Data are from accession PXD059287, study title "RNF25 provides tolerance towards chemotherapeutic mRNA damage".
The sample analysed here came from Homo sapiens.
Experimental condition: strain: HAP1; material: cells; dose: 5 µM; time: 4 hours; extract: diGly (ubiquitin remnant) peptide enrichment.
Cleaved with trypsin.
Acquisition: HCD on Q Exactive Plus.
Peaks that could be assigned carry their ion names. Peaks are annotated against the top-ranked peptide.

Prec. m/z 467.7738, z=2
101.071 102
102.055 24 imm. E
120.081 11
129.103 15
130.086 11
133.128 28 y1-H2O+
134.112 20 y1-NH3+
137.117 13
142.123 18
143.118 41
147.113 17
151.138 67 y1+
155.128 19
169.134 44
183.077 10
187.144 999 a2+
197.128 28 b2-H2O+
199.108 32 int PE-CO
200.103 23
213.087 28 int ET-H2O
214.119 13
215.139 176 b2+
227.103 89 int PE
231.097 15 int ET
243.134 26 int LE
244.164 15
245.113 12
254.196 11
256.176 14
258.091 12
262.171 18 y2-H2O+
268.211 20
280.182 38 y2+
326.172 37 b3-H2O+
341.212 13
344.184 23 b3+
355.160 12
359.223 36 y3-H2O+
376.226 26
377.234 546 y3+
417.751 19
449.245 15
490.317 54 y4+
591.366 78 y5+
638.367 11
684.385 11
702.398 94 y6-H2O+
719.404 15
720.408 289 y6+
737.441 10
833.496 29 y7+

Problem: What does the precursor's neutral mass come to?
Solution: The neutral mass is 933.533 Da, from (m/z − 1.00728) × 2.

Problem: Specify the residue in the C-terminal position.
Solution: K, lysine.

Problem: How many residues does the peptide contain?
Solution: It has 8 residues.

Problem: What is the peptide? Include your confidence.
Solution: TLETLPEK[Label:2H(4)] (confident, 99%)

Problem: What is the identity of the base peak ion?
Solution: The peak at m/z 187.144 is the ion a2+, which here means the first 2 residues (TL), charge 1+, minus CO.